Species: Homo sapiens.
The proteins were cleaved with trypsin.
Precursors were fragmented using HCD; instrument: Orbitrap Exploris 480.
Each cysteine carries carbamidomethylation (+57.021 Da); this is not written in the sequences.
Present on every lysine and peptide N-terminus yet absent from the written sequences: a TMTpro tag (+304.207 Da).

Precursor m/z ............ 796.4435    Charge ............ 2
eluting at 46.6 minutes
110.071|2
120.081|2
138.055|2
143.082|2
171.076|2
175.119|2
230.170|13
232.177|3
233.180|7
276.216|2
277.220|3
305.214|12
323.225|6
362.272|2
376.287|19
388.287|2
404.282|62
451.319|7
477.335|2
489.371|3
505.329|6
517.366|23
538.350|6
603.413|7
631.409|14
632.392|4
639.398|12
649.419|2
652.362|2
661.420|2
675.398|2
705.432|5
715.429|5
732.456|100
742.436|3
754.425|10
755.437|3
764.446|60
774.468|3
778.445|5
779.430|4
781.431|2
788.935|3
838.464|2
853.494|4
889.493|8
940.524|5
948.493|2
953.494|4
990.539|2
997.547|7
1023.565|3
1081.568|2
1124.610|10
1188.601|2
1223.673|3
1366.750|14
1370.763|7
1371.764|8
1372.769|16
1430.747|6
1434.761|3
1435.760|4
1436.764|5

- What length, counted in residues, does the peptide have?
  Peptide length = 9 residues.

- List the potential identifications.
  VTM(+15.99)SVDTSK - 0.99

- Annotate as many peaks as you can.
  305.21 = tag ion | 376.29 = a1 | 404.28 = b1 | 451.32 = y1 | 477.34 = a2 | 505.33 = b2 | 538.35 = y2 | 639.40 = y3 | 652.36 = b3 | 675.40 = b4-CH4SO | 754.43 = y4 | 764.45 = precursor-CH4SO 2+ | 774.47 = b5-CH4SO | 838.46 = b5 | 853.49 = y5 | 889.49 = b6-CH4SO | 940.52 = y6 | 953.49 = b6 | 990.54 = b7-CH4SO | 1023.57 = y7-CH4SO | 1124.61 = y8-CH4SO | 1188.60 = y8

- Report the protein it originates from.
  Immunoglobulin heavy variable 4-28 (IGHV4-28, A0A0C4DH34), residues 87 to 95.

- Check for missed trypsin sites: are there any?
  Zero.

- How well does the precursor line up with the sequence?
  m/z (calc) = 796.4465; error = -3.7 ppm.

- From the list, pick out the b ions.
  b1, b2, b3, b5 and b6.